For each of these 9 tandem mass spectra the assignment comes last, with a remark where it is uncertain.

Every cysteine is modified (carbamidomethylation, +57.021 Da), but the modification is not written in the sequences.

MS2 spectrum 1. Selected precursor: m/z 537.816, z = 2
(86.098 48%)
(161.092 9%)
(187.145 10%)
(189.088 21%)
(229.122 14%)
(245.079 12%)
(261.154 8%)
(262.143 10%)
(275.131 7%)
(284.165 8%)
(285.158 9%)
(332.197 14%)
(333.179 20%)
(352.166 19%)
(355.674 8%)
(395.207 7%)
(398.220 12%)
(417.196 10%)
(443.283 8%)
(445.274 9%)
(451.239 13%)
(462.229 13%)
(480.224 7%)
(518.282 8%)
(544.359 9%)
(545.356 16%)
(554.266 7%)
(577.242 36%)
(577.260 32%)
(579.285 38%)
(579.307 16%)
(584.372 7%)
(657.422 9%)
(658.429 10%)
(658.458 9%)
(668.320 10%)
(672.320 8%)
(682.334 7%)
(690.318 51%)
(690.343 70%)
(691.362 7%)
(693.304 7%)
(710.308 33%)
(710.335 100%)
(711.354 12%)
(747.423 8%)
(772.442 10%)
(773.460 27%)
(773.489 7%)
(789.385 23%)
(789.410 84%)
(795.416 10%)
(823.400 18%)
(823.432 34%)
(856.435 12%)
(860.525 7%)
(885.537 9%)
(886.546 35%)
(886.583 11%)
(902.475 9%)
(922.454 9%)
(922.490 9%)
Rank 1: STLDIVLANK via the M+1 peak (60%); else STLDQVKKR (15%)
Another sequence also explains some of the peaks.
Fragment annotation, taking the likeliest candidate:
86.098	L/I immonium
886.546	y8 13C
189.088	b2
332.197	y3
417.196	b4
772.442	y7
658.429	y6 13C
445.274	y4
161.092	a2
657.422	y6
885.537	y8
284.165	b3-H2O
261.154	y2

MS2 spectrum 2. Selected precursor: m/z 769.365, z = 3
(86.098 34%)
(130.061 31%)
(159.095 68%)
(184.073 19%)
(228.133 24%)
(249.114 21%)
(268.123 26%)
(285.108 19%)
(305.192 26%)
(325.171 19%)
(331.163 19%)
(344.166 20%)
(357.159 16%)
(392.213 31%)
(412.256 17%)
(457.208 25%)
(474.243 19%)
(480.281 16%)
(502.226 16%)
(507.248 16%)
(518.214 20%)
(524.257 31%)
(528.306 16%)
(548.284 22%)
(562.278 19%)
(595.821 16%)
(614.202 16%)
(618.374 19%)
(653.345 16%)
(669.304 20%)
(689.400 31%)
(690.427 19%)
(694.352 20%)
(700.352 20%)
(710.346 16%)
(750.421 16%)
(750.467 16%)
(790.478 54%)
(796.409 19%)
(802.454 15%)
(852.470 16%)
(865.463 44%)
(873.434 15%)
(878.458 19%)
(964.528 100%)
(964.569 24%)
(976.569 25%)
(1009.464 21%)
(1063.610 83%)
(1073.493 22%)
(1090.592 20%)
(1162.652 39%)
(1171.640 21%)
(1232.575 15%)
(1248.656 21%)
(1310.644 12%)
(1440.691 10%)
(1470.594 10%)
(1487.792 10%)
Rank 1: NGANCNLEDLDNWTALISASK (90%)
Fragment annotation:
159.095	W immonium
790.478	y8
86.098	L/I immonium
392.213	y4
1090.592	y10
618.374	y6
614.202	b6-NH3
357.159	b4

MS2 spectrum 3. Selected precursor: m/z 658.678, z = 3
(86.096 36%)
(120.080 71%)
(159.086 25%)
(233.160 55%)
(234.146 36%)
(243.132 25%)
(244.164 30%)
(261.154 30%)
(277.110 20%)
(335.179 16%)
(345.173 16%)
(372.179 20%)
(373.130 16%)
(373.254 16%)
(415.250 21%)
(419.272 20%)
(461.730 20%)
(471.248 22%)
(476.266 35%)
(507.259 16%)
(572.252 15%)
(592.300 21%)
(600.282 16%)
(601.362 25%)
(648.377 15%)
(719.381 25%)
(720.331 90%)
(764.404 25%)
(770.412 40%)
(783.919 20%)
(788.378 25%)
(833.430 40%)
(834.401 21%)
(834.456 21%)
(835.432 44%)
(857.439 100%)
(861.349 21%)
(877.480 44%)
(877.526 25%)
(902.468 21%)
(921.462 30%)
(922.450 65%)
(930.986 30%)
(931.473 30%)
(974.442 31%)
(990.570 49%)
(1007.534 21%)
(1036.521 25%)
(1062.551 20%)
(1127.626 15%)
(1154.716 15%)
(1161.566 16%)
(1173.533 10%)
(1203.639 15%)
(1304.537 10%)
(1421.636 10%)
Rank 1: LFFEFYHLLNYSRPK (99%)
Fragment annotation:
857.439	y13++
120.080	F immonium
922.450	y14-NH3++
990.570	y8
877.480	y7
86.096	L/I immonium
244.164	y2
930.986	y14++
719.381	y11++
764.404	y6
1127.626	y9

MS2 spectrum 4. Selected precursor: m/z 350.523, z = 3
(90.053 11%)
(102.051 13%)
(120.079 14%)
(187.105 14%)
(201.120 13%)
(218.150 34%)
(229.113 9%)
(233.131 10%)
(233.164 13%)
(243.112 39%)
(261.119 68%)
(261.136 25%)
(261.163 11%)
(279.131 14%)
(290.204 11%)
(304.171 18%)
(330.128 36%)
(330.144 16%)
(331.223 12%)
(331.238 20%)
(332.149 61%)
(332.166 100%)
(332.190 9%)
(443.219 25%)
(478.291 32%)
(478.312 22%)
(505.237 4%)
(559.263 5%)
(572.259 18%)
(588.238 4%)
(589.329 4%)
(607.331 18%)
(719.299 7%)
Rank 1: DVDLEFLAK (90%)
Fragment annotation:
330.128	b3
218.150	y2
443.219	b4
478.312	y4
331.238	y3
572.259	b5
304.171	y5++
120.079	F immonium
187.105	a2
201.120	y2-NH3
589.329	y5-H2O

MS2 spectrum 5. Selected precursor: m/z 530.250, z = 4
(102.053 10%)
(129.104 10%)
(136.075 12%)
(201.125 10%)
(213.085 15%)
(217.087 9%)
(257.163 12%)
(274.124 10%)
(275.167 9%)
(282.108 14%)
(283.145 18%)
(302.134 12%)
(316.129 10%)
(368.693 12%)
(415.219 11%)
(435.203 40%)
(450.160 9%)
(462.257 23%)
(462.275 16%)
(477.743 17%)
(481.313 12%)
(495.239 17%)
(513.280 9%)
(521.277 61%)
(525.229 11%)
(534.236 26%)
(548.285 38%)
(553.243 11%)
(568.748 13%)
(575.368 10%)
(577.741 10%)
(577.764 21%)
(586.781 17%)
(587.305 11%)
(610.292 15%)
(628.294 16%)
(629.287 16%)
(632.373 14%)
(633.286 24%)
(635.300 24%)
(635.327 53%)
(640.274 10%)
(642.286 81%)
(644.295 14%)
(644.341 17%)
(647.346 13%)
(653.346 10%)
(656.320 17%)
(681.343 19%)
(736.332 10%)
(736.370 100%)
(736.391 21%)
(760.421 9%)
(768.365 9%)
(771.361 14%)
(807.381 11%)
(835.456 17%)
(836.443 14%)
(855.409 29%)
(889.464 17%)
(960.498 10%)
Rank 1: KSEAGHASSPDSEVTSLCQK (99%)
Fragment annotation:
736.370	y6
642.286	b13++
635.327	y5
435.203	y3
548.285	y4
855.409	b9
534.236	b11++
633.286	b13-H2O++
577.764	b12++
681.343	b7
495.239	b15+++
610.292	b6
568.748	b12-H2O++
257.163	y2-H2O
368.693	y6++
525.229	b11-H2O++
129.104	y1-H2O
201.125	int VT
274.124	int LC
275.167	y2
768.365	b8

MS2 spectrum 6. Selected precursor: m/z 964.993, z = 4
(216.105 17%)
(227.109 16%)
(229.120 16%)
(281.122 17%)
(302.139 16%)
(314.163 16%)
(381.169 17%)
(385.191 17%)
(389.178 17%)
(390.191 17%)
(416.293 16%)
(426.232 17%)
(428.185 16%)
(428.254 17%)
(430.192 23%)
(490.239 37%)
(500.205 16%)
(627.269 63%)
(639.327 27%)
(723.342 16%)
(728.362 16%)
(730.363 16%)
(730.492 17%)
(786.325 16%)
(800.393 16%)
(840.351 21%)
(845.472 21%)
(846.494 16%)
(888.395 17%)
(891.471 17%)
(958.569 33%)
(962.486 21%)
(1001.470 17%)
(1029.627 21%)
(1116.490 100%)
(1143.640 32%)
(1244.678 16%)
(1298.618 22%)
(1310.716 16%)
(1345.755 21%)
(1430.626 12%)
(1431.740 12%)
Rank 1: M(ox)IQTPDADLDVTNIIQADEPTTLTTNALDLNSVLGK (90%)
Fragment annotation:
1116.490	b10
490.239	b4
958.569	y9
1143.640	y11
430.192	int DVTN
1298.618	b12-H2O
845.472	y8
1345.755	y13
389.178	b3
1001.470	b9
428.254	int VTNI
416.293	y4
1244.678	y12
1430.626	b13

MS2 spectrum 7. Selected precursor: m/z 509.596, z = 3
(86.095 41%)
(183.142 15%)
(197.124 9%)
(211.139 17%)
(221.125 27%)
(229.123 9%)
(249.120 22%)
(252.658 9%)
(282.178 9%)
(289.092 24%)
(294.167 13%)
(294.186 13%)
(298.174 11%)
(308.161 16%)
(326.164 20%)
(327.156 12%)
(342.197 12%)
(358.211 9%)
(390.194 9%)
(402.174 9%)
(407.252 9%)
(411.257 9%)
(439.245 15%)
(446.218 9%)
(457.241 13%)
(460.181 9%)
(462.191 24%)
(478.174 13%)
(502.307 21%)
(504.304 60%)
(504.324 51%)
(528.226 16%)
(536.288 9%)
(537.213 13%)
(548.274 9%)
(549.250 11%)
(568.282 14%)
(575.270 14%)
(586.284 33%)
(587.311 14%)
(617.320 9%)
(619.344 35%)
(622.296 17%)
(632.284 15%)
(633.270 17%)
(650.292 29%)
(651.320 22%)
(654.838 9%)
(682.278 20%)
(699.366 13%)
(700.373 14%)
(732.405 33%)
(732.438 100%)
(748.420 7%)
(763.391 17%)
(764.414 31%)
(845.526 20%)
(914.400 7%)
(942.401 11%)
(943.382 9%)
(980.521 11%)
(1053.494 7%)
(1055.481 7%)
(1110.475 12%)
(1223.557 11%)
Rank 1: LRHVGSNLCLDSR (90%)
Fragment annotation:
86.095	L/I immonium
764.414	b7
650.292	y5
633.270	y5-NH3
763.391	y6
632.284	y5-H2O
439.245	b8++
282.178	b5++
407.252	b3

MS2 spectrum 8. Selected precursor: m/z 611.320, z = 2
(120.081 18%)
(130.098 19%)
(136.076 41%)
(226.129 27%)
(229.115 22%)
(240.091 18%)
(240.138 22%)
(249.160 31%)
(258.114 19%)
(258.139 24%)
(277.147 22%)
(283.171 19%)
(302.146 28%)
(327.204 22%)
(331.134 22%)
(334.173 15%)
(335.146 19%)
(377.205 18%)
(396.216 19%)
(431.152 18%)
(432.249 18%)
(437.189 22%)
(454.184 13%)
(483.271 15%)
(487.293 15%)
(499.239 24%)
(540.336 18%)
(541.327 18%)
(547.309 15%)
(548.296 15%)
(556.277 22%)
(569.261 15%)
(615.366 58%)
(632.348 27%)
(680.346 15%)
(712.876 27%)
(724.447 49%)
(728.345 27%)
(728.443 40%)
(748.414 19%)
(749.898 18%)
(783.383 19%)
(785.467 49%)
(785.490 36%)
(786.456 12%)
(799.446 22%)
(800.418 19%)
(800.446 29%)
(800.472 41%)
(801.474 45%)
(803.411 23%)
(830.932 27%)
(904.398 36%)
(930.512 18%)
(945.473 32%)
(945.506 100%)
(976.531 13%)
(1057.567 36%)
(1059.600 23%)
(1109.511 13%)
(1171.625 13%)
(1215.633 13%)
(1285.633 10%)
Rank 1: YLCGLGAVGGVR (90%)
Fragment annotation:
945.506	y10
615.366	y7
785.467	y9
136.076	Y immonium
728.443	y8
249.160	a2
437.189	b3
487.293	y5

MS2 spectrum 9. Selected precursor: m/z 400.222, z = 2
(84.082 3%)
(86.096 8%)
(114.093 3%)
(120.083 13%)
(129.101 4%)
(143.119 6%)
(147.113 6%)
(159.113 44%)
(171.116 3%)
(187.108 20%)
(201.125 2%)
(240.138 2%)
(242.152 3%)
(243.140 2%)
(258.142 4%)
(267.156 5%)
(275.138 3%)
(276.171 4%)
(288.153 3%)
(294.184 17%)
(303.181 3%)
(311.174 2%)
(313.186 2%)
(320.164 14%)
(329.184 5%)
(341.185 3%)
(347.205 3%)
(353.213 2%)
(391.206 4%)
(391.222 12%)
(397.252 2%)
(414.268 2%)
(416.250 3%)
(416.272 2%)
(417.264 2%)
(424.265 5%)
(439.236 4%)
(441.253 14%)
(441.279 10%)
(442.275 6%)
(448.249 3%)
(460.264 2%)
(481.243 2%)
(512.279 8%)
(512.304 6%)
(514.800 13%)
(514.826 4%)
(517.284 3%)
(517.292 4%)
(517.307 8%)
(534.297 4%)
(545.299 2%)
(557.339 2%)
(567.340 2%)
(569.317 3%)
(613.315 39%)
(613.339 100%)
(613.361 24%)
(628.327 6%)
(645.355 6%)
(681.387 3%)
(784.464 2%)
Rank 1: SVTAFFK (99%)
Fragment annotation:
613.339	y5
159.113	a2
187.108	b2
294.184	y2
441.253	y3
120.083	F immonium
391.222	precursor-H2O++
512.279	y4
147.113	y1
129.101	y1-H2O
276.171	y2-H2O
84.082	K-NH3 immonium
341.185	b4-H2O
288.153	b3
201.125	int VT

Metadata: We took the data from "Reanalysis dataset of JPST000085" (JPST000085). Organism(s): Homo sapiens. Deep single-shot proteome profiling of a human induced pluripotent stem cell line using a two-meter monolithic silica C18 capillary column without prefractionation. There are no experimental groups; runs appear to be repeated analyses of three samples. Digestion of the proteins employed trypsin. The experiment used TripleTOF 5600 as its mass spectrometer.